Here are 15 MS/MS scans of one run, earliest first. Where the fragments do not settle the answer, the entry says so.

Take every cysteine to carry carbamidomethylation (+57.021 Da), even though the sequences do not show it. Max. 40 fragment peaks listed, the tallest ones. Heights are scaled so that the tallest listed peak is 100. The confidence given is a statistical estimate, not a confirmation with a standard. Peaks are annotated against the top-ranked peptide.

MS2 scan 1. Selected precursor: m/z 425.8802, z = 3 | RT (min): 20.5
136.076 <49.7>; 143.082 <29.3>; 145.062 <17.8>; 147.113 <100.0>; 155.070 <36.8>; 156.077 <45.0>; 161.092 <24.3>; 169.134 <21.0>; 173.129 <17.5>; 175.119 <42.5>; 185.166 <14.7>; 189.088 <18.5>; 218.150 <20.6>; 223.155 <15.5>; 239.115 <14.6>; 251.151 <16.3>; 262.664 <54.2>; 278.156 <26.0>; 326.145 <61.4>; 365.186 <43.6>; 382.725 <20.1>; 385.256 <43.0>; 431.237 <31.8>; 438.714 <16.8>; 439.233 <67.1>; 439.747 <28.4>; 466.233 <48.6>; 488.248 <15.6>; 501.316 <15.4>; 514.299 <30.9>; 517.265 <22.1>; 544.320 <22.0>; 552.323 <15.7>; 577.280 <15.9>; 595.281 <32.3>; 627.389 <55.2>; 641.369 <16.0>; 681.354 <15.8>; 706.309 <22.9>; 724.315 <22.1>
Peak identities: 147.113: y1 | 161.092: a2 | 189.088: b2 | 223.155: int. HL-CO | 239.115: int. TH | 251.151: int. HL | 278.156: y2 | 326.145: b3 | 365.186: y3 | 439.233: b4 | 466.233: y4 | 552.323: b5 | 595.281: y5 | 681.354: b6 | 706.309: y6-H2O | 724.315: y6
Hits:
- STHLLEETSMK (99%)
Bonds covered: 9 of 10

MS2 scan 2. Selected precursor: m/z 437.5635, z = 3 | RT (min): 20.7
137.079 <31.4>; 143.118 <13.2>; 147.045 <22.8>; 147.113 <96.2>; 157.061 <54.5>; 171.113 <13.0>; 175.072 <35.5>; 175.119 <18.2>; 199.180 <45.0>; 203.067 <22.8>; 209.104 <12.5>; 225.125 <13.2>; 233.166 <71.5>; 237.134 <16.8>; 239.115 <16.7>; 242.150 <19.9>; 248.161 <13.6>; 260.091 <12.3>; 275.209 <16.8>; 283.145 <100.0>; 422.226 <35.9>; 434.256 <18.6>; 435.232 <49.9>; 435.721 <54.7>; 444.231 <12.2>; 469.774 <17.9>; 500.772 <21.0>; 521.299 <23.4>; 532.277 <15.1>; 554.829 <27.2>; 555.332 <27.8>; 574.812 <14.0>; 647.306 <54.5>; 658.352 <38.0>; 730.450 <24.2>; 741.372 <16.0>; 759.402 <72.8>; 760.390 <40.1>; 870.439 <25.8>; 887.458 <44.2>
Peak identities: 147.113: y1 | 157.061: int. SS-H2O | 175.072: int. SS | 237.134: int. HV | 239.115: int. TH | 242.150: int. IQ | 248.161: y2 | 283.145: a2 | 422.226: y4 | 435.232: y8-H2O++ | 435.721: y8-NH3++ | 444.231: y8++ | 500.772: y9++ | 521.299: y5 | 658.352: y6 | 759.402: y7 | 870.439: y8-NH3 | 887.458: y8
Hits:
- YFIQTHVSSTK (99%)
Bonds covered: 8 of 10

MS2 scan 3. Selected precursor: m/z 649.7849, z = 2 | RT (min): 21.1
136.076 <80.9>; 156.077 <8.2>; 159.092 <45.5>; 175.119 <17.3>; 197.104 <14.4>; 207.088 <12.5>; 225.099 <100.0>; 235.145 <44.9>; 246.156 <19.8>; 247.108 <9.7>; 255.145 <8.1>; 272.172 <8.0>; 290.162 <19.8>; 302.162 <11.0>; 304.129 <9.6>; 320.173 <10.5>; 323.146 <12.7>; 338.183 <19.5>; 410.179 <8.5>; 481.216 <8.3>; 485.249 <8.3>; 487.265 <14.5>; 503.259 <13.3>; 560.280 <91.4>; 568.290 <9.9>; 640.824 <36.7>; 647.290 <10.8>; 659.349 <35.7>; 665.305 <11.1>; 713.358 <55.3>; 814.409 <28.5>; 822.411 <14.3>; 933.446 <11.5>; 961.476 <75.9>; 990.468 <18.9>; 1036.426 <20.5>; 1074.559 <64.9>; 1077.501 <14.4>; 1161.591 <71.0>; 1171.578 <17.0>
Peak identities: 136.076: imm Y | 235.145: a2 | 1036.426: y9
Hits:
- YVDDENMIDGK (60%)
- another sequence or form (40%)

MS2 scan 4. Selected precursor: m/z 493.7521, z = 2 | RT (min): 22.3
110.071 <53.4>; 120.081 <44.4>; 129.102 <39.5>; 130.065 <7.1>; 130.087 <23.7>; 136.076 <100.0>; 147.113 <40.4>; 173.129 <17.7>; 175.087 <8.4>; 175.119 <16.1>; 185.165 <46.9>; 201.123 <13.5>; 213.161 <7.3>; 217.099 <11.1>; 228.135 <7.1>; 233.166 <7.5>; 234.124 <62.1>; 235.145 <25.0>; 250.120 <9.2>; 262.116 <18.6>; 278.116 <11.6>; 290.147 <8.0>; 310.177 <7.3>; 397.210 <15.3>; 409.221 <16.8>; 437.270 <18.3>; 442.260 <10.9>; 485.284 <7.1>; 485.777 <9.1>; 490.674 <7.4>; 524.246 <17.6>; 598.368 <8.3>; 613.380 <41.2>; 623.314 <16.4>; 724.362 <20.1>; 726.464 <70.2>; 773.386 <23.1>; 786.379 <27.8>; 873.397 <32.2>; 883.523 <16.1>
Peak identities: 136.076: imm Y | 173.129: a2 | 175.119: y1 | 201.123: b2 | 409.221: y3 | 524.246: y4 | 623.314: y5 | 786.379: y6
Hits:
- ISYVDAYR (99%)
Bonds covered: 5 of 7

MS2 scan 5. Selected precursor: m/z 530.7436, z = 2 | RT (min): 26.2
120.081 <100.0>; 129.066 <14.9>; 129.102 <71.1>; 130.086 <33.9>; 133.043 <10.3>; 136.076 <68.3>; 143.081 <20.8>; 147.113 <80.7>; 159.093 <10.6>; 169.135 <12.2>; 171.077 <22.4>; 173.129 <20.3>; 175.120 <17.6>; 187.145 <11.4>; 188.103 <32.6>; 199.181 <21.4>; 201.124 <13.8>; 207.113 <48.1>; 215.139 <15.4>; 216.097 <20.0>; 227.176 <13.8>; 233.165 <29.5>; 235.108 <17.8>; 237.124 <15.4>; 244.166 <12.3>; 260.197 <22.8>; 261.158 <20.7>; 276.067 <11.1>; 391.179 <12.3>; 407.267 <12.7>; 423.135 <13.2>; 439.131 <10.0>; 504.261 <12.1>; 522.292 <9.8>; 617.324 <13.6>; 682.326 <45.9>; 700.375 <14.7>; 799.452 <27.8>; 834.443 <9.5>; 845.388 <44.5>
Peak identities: 120.081: imm F | 129.102: y1-H2O | 130.086: y1-NH3 | 133.043: imm C(cam) | 136.076: imm Y | 147.113: y1 | 188.103: a2 | 216.097: b2 | 233.165: int. FL-CO | 260.197: y2 | 261.158: int. FL | 276.067: int. CD | 407.267: y3 | 423.135: int. CDF | 439.131: int. YCD | 522.292: y4 | 682.326: y5 | 845.388: y6
Hits:
- NTYCDFLK (99%)
Bonds covered: 6 of 7

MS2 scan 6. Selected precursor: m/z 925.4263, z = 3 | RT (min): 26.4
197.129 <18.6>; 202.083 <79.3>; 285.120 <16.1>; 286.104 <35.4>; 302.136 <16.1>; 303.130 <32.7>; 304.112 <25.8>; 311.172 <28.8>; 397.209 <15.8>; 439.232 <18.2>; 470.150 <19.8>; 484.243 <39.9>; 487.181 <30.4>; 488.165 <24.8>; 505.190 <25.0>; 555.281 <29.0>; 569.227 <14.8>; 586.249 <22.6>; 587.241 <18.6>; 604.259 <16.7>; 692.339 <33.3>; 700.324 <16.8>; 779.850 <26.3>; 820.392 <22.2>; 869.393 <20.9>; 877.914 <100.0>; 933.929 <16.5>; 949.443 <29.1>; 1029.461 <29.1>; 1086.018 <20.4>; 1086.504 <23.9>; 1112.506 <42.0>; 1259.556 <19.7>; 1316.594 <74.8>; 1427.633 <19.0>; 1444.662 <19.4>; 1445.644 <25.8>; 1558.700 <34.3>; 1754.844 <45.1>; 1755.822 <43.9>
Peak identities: 197.129: int. PV | 202.083: b2 | 285.120: b3-H2O | 286.104: b3-NH3 | 302.136: int. SDV | 303.130: b3 | 304.112: int. TSD | 311.172: int. PVN | 397.209: y3 | 439.232: int. PVNQ | 484.243: y4 | 487.181: b5-H2O | 488.165: b5-NH3 | 505.190: b5 | 555.281: y5 | 586.249: b6-H2O | 587.241: b6-NH3 | 604.259: b6 | 692.339: y6 | 700.324: b7-NH3 | 779.850: y13++ | 820.392: y7 | 869.393: y15-NH3++ | 877.914: y15++ | 933.929: y16-NH3++ | 949.443: y8 | 1029.461: y18++ | 1086.018: y19++ | 1112.506: y9 | 1316.594: y11 | 1427.633: y12-NH3 | 1444.662: y12 | 1558.700: y13
Hits:
- SNTSDVLSSEPVNQGFYEQHASSYK (99%)
Bonds covered: 16 of 24

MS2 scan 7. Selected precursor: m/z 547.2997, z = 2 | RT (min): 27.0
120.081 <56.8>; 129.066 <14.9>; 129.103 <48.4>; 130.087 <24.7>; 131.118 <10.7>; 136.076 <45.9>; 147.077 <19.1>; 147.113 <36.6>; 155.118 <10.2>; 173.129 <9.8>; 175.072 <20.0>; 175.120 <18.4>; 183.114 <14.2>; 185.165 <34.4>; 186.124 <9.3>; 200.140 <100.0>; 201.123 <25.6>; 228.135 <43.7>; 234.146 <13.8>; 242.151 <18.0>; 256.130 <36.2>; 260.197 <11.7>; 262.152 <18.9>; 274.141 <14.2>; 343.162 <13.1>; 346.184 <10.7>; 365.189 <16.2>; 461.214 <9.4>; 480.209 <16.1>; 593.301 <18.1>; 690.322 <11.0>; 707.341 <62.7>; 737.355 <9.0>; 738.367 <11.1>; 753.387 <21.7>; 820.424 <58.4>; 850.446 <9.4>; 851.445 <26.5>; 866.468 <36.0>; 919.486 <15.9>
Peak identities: 129.103: y1-H2O | 130.087: y1-NH3 | 136.076: imm Y | 147.113: y1 | 200.140: a2 | 228.135: b2 | 260.197: y2 | 753.387: y6 | 866.468: y7
Hits:
- NILSYENIK (98%)
Bonds covered: 4 of 8

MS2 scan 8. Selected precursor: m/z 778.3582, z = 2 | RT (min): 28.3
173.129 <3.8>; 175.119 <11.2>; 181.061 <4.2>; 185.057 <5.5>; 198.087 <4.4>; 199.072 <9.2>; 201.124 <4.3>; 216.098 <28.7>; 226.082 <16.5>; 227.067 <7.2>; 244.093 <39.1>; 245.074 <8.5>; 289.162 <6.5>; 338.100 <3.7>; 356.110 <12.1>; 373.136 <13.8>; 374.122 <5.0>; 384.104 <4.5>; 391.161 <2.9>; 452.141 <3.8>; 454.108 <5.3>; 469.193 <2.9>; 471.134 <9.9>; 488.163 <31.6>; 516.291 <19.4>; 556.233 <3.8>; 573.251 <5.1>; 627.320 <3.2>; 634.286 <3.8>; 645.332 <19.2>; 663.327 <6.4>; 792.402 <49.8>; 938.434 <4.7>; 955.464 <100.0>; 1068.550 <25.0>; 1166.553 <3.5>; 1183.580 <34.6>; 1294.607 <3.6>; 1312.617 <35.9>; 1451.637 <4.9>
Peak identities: 175.119: y1 | 216.098: a2 | 226.082: b2-H2O | 227.067: b2-NH3 | 244.093: b2 | 289.162: y2 | 356.110: b3-NH3 | 373.136: b3 | 374.122: int. EED | 391.161: int. FEN | 471.134: b4-NH3 | 488.163: b4 | 516.291: y4 | 627.320: y5-H2O | 645.332: y5 | 792.402: y6 | 938.434: y7-NH3 | 955.464: y7 | 1068.550: y8 | 1166.553: y9-NH3 | 1183.580: y9 | 1294.607: y10-H2O | 1312.617: y10
Hits:
- NEEDIYFENLNR (99%)
Bonds covered: 9 of 11

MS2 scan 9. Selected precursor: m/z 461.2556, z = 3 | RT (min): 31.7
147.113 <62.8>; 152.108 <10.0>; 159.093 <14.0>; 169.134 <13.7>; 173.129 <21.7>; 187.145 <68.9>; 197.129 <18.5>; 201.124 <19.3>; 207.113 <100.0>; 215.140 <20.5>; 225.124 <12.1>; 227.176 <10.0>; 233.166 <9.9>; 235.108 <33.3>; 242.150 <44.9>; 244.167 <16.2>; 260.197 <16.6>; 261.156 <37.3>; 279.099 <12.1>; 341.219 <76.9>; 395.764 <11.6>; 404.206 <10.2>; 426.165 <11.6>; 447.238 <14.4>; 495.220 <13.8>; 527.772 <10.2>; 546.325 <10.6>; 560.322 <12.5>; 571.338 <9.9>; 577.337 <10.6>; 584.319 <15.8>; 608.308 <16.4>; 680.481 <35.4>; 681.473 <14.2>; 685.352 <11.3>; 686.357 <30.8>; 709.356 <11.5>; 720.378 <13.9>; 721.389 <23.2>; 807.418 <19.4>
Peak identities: 147.113: y1 | 159.093: imm W | 187.145: a2 | 197.129: b2-H2O | 215.140: b2 | 261.156: y2 | 447.238: y3 | 495.220: int. LDEH | 527.772: y8++ | 560.322: y4 | 584.319: y9++ | 709.356: b6
Hits:
- LTLDEHLIWNK (99%)
Bonds covered: 7 of 10

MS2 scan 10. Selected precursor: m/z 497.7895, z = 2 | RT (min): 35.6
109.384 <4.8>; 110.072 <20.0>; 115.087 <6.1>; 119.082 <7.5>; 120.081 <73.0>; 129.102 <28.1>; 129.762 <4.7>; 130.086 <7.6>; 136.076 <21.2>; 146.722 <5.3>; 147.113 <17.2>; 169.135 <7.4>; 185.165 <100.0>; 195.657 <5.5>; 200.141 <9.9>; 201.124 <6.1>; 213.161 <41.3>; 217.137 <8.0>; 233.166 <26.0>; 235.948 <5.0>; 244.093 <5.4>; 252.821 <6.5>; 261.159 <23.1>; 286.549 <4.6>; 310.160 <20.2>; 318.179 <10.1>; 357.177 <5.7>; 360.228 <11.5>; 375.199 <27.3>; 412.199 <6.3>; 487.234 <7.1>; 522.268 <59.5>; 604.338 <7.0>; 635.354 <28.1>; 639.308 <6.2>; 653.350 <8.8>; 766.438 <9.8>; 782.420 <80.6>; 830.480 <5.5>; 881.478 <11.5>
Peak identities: 120.081: imm F | 129.102: y1-H2O | 130.086: y1-NH3 | 147.113: y1 | 185.165: a2 | 213.161: b2 | 261.159: y2 | 318.179: y3 | 360.228: b3 | 375.199: y4 | 522.268: y5 | 635.354: y6 | 782.420: y7 | 881.478: y8
Hits:
- LVFLFGGNK (99%)
Bonds covered: 8 of 8

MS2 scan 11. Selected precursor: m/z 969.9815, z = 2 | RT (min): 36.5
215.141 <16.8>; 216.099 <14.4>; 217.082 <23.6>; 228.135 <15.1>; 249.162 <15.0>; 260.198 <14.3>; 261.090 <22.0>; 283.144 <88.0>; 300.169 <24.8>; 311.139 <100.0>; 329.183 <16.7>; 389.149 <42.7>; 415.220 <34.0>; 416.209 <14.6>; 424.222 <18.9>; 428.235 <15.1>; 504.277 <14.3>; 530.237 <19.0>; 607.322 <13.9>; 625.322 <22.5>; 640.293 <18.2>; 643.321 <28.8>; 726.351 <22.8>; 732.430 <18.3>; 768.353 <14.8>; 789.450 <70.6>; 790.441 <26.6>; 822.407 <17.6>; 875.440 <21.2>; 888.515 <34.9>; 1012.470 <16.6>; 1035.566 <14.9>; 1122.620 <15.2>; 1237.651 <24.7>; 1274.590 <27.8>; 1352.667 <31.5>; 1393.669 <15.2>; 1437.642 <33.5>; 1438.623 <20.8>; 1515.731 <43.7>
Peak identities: 216.099: int. QS | 228.135: int. VQ | 260.198: y2 | 283.144: a2 | 311.139: b2 | 329.183: int. TVQ | 424.222: b3 | 732.430: y7 | 789.450: y8 | 888.515: y9 | 1035.566: y10 | 1122.620: y11 | 1237.651: y12 | 1352.667: y13 | 1515.731: y14
Hits:
- YFIYDDSFVGGTVQSLK (99%)
Bonds covered: 10 of 16

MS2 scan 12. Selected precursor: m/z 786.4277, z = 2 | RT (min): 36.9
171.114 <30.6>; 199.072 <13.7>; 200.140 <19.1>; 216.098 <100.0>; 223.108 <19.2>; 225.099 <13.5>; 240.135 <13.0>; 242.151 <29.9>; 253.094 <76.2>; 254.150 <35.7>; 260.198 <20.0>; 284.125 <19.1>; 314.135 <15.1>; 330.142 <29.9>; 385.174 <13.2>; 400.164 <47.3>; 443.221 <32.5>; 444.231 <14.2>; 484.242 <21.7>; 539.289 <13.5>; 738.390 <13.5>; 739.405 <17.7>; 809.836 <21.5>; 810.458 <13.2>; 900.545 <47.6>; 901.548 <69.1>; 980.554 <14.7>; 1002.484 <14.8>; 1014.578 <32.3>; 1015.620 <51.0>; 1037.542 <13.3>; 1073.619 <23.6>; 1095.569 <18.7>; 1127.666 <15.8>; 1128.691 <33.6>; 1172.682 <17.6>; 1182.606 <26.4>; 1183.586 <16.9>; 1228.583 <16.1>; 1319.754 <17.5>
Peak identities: 225.099: a2 | 253.094: b2 | 260.198: y2 | 385.174: b7-H2O++ | 400.164: b3 | 1073.619: y10 | 1172.682: y11 | 1319.754: y12
Hits:
- DHFVSSNDLIALIK (90%)
Bonds covered: 4 of 13
Likely also present: NTNLLNPTDITIIK [z=2] - 216.098: b2 | 330.142: b3 | 900.545: y8 | 1014.578: y9 | 1127.666: y10

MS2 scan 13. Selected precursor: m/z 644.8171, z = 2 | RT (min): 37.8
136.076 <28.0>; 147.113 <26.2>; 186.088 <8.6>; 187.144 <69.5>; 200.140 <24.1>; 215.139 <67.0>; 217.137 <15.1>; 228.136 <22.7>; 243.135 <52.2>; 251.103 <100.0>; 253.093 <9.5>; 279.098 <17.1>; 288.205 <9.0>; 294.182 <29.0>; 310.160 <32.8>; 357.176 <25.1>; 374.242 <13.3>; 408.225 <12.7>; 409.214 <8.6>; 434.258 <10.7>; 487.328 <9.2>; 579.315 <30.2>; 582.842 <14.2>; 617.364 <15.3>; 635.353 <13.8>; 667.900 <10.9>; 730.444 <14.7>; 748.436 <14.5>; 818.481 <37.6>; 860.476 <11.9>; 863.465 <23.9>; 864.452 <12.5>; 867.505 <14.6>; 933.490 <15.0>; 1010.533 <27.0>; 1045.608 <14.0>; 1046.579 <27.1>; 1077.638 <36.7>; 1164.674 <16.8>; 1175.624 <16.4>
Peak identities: 136.076: imm Y | 147.113: y1 | 251.103: a2 | 279.098: b2 | 294.182: y2 | 408.225: y3 | 635.353: y5 | 748.436: y6 | 863.465: y7 | 1010.533: y8
Hits:
- DYFDINLNFK (99%)
Bonds covered: 7 of 9

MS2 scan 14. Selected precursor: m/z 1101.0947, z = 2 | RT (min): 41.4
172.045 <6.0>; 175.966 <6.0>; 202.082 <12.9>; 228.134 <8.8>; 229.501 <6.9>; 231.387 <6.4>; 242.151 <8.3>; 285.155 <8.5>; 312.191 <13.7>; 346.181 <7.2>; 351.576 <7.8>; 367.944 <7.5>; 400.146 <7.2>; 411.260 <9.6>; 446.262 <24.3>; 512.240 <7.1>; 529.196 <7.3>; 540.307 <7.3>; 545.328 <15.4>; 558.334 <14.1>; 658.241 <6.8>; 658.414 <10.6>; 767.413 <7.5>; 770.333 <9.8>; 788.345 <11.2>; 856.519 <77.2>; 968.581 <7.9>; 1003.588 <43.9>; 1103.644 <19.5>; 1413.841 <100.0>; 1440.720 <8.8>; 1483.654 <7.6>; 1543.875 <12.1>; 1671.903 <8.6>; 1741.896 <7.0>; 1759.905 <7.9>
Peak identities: 202.082: int. NS | 228.134: int. IN | 242.151: b3 | 285.155: int. GIN | 312.191: int. PTI | 411.260: int. PTIV | 446.262: y4 | 545.328: y5 | 558.334: int. PTIVF | 658.414: y6 | 770.333: b8-H2O | 788.345: b8 | 856.519: y8 | 1003.588: y9 | 1413.841: y13
Hits:
- AGINSSEEPTIVFPTIVGIEK (90%)
Bonds covered: 7 of 20

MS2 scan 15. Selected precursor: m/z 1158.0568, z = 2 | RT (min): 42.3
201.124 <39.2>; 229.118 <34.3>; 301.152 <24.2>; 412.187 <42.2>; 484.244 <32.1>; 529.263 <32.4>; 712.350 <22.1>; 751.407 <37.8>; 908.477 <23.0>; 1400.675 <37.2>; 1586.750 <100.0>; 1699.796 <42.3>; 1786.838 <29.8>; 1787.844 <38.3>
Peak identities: 201.124: a2 | 229.118: b2 | 301.152: int. SNV | 412.187: b4-H2O | 529.263: b5 | 712.350: b7-NH3 | 751.407: y6 | 1400.675: y11 | 1586.750: y12 | 1699.796: y13 | 1786.838: y14 | 1787.844: y14 isotope
Hits:
- DLSNVSIWDEYELDLYNVK (90%)
Bonds covered: 6 of 18

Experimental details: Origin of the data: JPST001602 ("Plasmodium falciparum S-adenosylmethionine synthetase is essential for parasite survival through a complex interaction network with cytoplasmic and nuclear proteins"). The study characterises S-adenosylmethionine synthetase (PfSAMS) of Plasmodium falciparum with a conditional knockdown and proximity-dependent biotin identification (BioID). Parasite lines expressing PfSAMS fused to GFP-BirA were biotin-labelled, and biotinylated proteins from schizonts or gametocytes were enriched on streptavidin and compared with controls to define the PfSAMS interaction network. Conditions of this sample: organism: Plasmodium falciparum; strain: NF54; extract: streptavidin pull-down of biotinylated proteins; method: nanoLC-MS/MS Orbitrap Exploris 480 DDA positive mode. The peptides come from proteins digested with trypsin. The fragmentation method was HCD.